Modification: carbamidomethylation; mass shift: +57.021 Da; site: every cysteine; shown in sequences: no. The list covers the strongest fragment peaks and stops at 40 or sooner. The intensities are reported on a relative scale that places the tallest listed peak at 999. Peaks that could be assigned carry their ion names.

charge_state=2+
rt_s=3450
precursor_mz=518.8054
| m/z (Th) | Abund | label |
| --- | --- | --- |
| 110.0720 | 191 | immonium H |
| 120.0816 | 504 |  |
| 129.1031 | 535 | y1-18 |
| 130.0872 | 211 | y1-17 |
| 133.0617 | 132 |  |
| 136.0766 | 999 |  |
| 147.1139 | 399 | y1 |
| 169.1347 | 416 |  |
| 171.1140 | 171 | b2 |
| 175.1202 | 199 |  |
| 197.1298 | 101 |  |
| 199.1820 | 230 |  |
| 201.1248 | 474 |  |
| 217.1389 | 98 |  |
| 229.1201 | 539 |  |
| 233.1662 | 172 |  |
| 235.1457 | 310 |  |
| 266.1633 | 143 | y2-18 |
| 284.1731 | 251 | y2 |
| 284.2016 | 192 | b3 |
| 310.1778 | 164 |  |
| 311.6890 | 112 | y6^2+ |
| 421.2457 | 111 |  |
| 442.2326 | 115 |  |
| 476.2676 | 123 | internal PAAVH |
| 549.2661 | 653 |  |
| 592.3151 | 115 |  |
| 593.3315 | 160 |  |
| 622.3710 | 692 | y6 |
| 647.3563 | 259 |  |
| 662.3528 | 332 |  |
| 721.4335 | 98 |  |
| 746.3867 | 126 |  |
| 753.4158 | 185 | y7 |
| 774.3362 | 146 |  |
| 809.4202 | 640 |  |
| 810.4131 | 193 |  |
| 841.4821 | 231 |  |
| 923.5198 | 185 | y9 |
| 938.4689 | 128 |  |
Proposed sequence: IGIMPAAVHK (prob. 0.99)
Error: +6.1 ppm | Matched intensity: 31% | Bonds covered: 6 of 9 | Measured neutral mass: 1035.596 Da | Stretches of unproven order: P5-V8

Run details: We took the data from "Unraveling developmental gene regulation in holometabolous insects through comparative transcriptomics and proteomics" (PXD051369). In terms of species, the sample is from Bombyx mori. Sample conditions: material: whole animal; time: egg, freshly laid (white); stage: egg. Proteolysis: trypsin. Fragmentation: HCD; instrument: Orbitrap Exploris 480.